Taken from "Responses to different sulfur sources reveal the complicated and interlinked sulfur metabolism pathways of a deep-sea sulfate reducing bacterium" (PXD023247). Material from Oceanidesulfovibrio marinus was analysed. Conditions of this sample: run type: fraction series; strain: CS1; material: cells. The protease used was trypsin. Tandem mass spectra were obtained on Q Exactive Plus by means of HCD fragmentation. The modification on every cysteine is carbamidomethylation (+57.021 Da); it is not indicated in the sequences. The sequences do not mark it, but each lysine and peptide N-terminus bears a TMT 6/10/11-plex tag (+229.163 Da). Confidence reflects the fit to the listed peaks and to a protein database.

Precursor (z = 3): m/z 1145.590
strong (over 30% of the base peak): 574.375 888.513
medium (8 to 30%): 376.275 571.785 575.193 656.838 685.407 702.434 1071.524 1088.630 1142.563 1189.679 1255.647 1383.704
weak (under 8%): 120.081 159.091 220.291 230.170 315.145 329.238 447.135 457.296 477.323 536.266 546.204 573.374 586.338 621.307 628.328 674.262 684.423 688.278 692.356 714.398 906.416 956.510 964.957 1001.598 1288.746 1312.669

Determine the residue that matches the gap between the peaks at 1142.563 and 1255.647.
A difference of 113.084 is observed; it matches leucine or isoleucine (L/I), residue mass 113.084.

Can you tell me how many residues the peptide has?
27 residues in total.

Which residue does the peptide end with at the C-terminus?
K (lysine).

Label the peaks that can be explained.
120.081 is immonium F; 159.091 is immonium W; 230.170 is whole tag; 315.145 is internal WQ; 329.238 is b1; 376.275 is y1; 447.135 is internal SDED; 457.296 is b2; 477.323 is y2; 574.375 is y3; 586.338 is b3; 684.423 is y4-H2O; 685.407 is y4-NH3; 702.434 is y4; 714.398 is b4; 888.513 is y5; 1001.598 is y6; 1071.524 is b7; 1088.630 is y7; 1142.563 is b8; 1189.679 is y8; 1255.647 is b9; 1288.746 is y9; 1312.669 is b10; 1383.704 is b11

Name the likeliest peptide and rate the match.
- VQEQNQDALGASDEDVFAVTSLWQPTK - 99%

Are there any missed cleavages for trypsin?
No, none.

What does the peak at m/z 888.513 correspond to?
At m/z 888.513 the ion is y5, which denotes the last 5 residues (WQPTK), charge 1+.

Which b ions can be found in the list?
b1, b2, b3, b4, b7, b8, b9, b10 and b11.

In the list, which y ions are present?
y1, y2, y3, y4, y5, y6, y7, y8 and y9.